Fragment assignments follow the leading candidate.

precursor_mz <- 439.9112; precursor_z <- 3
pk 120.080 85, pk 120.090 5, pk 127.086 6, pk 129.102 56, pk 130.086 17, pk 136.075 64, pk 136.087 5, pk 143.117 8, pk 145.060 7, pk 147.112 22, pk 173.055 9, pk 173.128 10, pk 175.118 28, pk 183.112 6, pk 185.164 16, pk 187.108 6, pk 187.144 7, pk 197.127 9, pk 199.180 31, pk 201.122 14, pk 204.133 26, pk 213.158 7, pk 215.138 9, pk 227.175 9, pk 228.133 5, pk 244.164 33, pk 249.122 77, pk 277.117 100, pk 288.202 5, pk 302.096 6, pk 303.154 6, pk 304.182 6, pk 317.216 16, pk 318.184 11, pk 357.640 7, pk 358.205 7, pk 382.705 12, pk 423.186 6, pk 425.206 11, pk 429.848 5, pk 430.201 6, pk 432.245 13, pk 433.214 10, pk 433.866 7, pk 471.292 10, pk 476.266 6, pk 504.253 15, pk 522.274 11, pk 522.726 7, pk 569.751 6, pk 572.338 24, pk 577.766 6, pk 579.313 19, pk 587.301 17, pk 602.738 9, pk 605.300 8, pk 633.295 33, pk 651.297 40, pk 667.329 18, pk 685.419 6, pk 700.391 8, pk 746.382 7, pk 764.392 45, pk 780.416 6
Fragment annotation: 147.112 (y1), 244.164 (y2), 358.205 (y3), 471.292 (y4), 572.338 (y5), 685.419 (y6), 433.214 (b3), 504.253 (b4), 633.295 (b5), 746.382 (b6), 129.102 (y1-H2O), 130.086 (y1-NH3), 605.300 (a5), 120.080 (imm(F))
Candidates, best first:
1) FREAELTLNPK (99%)
Share of listed intensity explained: 30%
Backbone bonds with an ion: 8 of 10
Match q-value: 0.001
Protein's organism: Caenorhabditis elegans
Order not shown by the fragments: F1-E3

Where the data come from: The sample material stems from Caenorhabditis elegans. The enzyme used for digestion was trypsin. Acquired on Orbitrap Exploris 480 with HCD.